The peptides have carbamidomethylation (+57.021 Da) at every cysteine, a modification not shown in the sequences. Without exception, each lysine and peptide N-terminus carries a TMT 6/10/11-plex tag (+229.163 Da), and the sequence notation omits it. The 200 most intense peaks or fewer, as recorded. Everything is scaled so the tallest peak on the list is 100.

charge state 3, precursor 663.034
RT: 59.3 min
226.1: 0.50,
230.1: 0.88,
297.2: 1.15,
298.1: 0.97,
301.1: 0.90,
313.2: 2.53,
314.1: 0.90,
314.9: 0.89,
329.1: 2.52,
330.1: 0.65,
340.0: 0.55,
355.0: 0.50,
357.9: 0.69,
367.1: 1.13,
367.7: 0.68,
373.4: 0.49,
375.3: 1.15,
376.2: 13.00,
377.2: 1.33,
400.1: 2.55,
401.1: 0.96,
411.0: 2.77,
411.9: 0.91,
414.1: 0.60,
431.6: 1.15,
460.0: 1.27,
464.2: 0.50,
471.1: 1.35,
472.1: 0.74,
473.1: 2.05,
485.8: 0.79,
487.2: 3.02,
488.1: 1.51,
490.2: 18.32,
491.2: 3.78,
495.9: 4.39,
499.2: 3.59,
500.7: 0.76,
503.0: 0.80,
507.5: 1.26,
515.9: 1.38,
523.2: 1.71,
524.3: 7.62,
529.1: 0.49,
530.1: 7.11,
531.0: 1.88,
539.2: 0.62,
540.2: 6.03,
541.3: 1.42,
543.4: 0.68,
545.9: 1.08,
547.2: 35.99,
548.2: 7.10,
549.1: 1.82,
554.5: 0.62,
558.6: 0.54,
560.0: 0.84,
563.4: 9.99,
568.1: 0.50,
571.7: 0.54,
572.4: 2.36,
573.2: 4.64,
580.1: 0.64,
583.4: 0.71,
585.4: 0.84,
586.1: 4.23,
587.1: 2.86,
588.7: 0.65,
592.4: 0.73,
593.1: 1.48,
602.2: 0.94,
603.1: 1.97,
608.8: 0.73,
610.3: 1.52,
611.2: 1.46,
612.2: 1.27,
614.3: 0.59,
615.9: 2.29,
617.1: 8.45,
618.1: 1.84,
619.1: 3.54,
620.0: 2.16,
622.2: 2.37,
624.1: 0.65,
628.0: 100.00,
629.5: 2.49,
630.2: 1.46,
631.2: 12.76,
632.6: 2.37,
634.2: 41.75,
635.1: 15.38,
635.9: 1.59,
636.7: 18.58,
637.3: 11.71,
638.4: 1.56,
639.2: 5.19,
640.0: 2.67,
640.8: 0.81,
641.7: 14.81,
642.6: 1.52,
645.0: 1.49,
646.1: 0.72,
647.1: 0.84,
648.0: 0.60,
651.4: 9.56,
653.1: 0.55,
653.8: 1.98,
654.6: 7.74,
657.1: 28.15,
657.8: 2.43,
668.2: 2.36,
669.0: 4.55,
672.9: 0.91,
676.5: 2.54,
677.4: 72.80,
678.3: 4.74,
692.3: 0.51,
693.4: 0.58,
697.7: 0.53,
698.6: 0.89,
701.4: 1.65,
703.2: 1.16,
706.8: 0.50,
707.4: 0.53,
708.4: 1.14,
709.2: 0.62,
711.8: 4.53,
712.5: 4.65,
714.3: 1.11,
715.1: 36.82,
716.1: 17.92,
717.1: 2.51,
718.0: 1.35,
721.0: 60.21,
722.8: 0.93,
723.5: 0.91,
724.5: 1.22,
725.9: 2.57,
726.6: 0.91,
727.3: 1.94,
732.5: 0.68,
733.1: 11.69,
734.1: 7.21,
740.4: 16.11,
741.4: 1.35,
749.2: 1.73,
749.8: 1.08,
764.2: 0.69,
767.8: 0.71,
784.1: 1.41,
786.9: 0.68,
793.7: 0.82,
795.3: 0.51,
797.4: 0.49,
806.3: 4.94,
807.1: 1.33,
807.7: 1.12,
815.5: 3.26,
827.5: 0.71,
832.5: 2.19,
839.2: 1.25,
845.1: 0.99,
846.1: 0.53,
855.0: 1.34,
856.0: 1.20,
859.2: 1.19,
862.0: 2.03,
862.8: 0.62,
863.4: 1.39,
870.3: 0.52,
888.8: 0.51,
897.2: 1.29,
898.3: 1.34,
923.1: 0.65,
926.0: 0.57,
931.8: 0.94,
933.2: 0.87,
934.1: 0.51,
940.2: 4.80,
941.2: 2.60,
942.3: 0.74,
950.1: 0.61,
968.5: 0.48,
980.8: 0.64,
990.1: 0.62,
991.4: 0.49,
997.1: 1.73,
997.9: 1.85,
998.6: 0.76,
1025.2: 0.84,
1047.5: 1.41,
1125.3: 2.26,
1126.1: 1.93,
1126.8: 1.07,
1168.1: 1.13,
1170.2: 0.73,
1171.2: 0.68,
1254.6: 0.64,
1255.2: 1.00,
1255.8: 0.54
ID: VASVEPQGQEVSGNK
Est. probability: 0.99
Mods: only the fixed ones
Bond coverage: 13 of 14
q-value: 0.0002
Source protein: Myomegalin (Pde4dip, Q80YT7)
Position in protein: 843-857
Neutral mass: 1986.080 Da
Peak assignments: 628.0: b10^2 | 677.4: b11^2 | 721.0: b12^2 | 634.2: y4 | 715.1: b5 | 547.2: y3 | 657.1: precursor-H2O^3 | 636.7: y10^2 | 490.2: y2 | 716.1: b5 13C | 740.4: b13-H2O^2 | 635.1: y4 13C | 376.2: y1 | 733.1: y5 | 563.4: b9^2 | 524.3: y8^2 | 734.1: y5 13C | 548.2: y3 13C | 806.3: b14^2 | 711.8: b12-H2O^2 | 495.9: y7^2 | 586.1: b4 | 491.2: y2 13C | 499.2: b8^2 | 487.2: b3 | 400.1: b2 | 329.1: b1 | 668.2: b11-H2O^2 | 473.1: y2-NH3 | 377.2: y1 13C | 401.1: b2 13C

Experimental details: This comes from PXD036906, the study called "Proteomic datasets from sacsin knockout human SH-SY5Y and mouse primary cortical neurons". Material from Mus musculus was analysed. The protease here was trypsin. Method used for fragmentation: CID. Fragments were measured at unit resolution, so match them within 0.5 m/z.